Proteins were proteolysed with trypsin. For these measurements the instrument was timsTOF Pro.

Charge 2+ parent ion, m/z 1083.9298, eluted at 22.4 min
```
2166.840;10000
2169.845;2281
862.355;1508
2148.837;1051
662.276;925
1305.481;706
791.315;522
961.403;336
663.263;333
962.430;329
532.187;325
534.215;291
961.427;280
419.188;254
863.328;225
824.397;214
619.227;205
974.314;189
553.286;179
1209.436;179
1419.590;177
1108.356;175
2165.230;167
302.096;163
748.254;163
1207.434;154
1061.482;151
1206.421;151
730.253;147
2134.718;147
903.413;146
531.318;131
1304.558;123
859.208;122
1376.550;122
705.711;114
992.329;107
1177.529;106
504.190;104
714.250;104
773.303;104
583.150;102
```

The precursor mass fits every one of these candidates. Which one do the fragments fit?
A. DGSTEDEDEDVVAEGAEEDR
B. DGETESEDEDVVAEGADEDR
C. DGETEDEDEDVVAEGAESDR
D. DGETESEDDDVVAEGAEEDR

Choice B (DGETESEDEDVVAEGADEDR).

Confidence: 0.99
Matched peaks:
302.096  b3+
419.188  y3+
504.190  a5+
532.187  b5+
534.215  y4+
619.227  b6+
662.276  y6+
730.253  b7-H2O+
748.254  b7+
773.303  y7-H2O+
791.315  y7+
862.355  y8+
961.427  y9+
962.430  y9+ 13C
974.314  b9-H2O+
992.329  b9+
1206.421  b11+
1207.434  b11+ 13C
1304.558  y12+
1305.481  b12+
1376.550  b13+
1419.590  y13+
2166.840  precursor+